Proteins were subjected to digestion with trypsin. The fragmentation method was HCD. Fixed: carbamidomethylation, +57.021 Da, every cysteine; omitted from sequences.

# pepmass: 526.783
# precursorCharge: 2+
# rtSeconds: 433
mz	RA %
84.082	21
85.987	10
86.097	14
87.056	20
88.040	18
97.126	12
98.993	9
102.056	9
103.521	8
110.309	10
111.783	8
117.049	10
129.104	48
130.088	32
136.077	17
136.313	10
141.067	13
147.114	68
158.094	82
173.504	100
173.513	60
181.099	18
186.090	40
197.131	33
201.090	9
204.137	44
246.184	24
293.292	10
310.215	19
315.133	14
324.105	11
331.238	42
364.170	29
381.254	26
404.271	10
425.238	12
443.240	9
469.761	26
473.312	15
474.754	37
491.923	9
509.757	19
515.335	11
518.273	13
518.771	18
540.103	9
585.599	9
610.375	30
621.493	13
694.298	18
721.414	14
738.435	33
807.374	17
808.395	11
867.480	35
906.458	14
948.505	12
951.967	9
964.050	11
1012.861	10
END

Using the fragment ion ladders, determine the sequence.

With m/z 526.783 and charge 2+, the precursor has a neutral mass of 1051.551 Da.

y ions, from the C-terminus, starting at water plus a proton (19.018):
y1 147.114: +128.096 = K
y2 246.184: +99.070 = V
y4 473.312: +227.128 = a gap that fits A + R, or L/I + N, or Q + V (order open)
y5 610.375: +137.063 = H
y6 738.435: +128.060 = Q
y7 867.480: +129.045 = E
End of the y ladder to MH+: 185.08 = a gap that fits A + N, or G + Q (order open)

b series, N-terminal residue first, counted from a proton (1.007):
b2 186.090: +185.083 = a gap that fits A + N, or G + Q (order open)
b3 315.133: +129.043 = E
b ion 694.298: +379.165 = residues left unassigned
b ion 807.374: +113.076 = L/I
b ion 906.458: +99.084 = V
Gap between the last b ion and the whole peptide (MH+, less water): 128.09 = K

From b 694.298, y 473.312 and the neutral mass: 114.04 = N

Result: {185.083}EQHNLVK, incomplete where a mass is shown. L stands for leucine or isoleucine, which have the same mass.

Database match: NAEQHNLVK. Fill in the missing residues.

NA accounts for the 185.083 gap (calc. 185.080).
Whole peptide: calculated 1051.541 Da, measured 1051.551.

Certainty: confident, 99%
Peak assignments:
ion	m/z
y1	147.11
y2	246.18
y4	473.31
y5	610.38
y6	738.44
y7	867.48
y8(2+)	469.76
b2	186.09
b3	315.13
b6	694.30
b7	807.37
b8	906.46
y1-H2O	129.10
y1-NH3	130.09
y6-NH3	721.41
y7-H2O(2+)	425.24
a1	87.06
a2	158.09
parent-NH3(2+)	518.27
imm. K-NH3	84.08
imm. L/I	86.10
imm. E	102.06